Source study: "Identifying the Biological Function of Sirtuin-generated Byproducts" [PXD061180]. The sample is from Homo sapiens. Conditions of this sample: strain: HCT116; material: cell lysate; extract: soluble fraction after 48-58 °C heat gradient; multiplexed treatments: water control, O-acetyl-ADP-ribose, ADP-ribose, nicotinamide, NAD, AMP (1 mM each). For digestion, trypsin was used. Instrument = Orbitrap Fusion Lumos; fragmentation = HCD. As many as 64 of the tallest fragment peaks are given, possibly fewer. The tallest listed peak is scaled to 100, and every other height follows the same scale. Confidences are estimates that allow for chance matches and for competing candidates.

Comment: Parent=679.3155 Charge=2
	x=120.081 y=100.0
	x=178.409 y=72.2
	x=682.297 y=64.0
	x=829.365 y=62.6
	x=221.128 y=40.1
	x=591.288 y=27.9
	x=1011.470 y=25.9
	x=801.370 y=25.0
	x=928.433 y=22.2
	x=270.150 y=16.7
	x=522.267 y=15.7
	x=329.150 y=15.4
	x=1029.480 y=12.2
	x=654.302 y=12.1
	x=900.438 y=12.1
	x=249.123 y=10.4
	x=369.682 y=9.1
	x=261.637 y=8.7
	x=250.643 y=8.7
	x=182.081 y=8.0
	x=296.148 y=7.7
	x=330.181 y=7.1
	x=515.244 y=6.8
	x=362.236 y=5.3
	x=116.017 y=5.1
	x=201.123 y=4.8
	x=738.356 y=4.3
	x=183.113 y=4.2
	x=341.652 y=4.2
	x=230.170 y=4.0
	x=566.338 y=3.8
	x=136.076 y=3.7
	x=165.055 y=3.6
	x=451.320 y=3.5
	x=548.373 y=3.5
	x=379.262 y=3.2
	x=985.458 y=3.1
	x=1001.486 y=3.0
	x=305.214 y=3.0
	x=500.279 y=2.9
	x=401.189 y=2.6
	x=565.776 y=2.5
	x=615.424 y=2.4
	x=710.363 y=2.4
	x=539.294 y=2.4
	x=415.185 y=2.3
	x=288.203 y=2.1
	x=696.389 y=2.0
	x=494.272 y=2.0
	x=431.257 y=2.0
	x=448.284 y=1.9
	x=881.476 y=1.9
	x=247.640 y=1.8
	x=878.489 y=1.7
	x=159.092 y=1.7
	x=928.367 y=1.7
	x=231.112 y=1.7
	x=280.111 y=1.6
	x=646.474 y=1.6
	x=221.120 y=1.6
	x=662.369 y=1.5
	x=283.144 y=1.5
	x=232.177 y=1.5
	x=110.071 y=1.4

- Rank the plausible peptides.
  [TMTpro]-GC[Carbamidomethyl]C[Carbamidomethyl]FVTFY (high)

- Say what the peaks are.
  {"120.081": "imm(F)", "682.297": "b3+", "829.365": "b4+", "221.128": "internal TF-CO", "1011.470": "b6-H2O+", "801.370": "a4+", "928.433": "b5+", "522.267": "b2+", "329.150": "y2+", "1029.480": "b6+", "654.302": "a3+", "900.438": "a5+", "249.123": "internal TF", "182.081": "y1+", "362.236": "b1+", "201.123": "internal VT", "183.113": "internal VT-H2O", "136.076": "imm(Y)", "1001.486": "a6+", "305.214": "intact tag", "494.272": "a2+", "231.112": "internal TF-H2O"}